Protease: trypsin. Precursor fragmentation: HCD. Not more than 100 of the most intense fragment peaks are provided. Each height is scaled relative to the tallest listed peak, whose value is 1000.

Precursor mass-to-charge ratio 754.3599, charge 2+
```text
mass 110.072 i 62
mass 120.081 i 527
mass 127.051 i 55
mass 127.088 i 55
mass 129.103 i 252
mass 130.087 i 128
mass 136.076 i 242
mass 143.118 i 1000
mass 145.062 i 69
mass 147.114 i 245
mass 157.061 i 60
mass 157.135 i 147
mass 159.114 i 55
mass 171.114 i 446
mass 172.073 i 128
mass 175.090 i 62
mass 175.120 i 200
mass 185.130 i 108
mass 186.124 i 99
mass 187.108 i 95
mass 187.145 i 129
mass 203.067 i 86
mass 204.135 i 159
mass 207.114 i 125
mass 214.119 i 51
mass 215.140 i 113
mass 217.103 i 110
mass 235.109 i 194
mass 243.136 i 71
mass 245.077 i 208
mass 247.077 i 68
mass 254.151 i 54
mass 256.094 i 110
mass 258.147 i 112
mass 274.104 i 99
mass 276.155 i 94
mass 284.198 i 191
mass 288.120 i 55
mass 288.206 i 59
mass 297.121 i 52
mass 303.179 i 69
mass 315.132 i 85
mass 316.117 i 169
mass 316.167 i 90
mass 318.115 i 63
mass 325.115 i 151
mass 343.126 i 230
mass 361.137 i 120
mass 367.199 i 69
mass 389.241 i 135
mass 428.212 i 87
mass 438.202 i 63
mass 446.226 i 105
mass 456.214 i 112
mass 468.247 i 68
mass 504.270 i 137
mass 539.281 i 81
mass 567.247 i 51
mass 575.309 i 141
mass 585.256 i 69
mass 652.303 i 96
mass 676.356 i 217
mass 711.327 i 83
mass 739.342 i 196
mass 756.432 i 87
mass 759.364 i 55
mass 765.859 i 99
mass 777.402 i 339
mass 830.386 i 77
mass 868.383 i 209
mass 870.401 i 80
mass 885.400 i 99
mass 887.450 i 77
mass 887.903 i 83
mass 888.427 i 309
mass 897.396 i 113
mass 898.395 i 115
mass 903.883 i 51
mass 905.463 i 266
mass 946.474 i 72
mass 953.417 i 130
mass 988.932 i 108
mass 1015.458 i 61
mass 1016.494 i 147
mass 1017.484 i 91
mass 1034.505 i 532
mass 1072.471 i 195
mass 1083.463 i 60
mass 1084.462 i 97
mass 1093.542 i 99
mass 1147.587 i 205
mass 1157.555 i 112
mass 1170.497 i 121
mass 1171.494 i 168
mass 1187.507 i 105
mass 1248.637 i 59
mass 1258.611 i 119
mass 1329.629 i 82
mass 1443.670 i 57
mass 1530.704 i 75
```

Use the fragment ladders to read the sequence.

Charge 2+ and m/z 754.3599 put the neutral mass of the precursor at 1506.705 Da.

The y ions, taken from the C-terminus, build up from water plus a proton (19.018):
y1 147.114: +128.096 = K
y2 276.155: +129.041 = E
y3 389.241: +113.086 = L/I
y4 504.270: +115.029 = D
y5 575.309: +71.039 = A
y6 676.356: +101.047 = T
y7 777.402: +101.046 = T
y8 905.463: +128.061 = Q
y9 1034.505: +129.042 = E
y10 1147.587: +113.082 = L/I
y11 1248.637: +101.050 = T
From the final y ion to the full peptide (MH+): 259.08 = an unread stretch

b ions read from the N-terminal end; the starting point is a proton (1.007):
b2 203.067: +202.060 = possibly A + M, or C + V, or D + S (order not shown)
b4 361.137: +158.070 = possibly A + S, or G + T (order not shown)

Across the two ladders, b 203.067 to the complement of y 1248.637: 57.02 = G

Result: {202.060}GTLEQTTADLEK, incomplete where a mass is shown. Each L may be isoleucine.

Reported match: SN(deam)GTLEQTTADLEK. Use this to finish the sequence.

The gap of 202.060 is SN(deam), calculated 202.059.
Total: 1506.705 Da calculated, 1506.705 Da from the precursor.

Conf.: 98%
Fragment annotation: 147.11 is y1 +K, 276.16 is y2 +E, 389.24 is y3 +L, 504.27 is y4 +D, 575.31 is y5 +A, 676.36 is y6 +T, 777.40 is y7 +T, 905.46 is y8 +Q, 1034.51 is y9 +E, 1147.59 is y10 +L, 1248.64 is y11 +T, 203.07 is b2 +SN(deam), 361.14 is b4 +GT, 129.10 is y1-H2O, 130.09 is y1-NH3, 258.15 is y2-H2O, 887.45 is y8-H2O, 888.43 is y8-NH3, 1016.49 is y9-H2O, 1017.48 is y9-NH3, 343.13 is b4-H2O, 456.21 is b5-H2O, 585.26 is b6-H2O, 256.09 is internal-N(deam)GT-H2O, 274.10 is internal-N(deam)GT, 288.12 is internal-TAD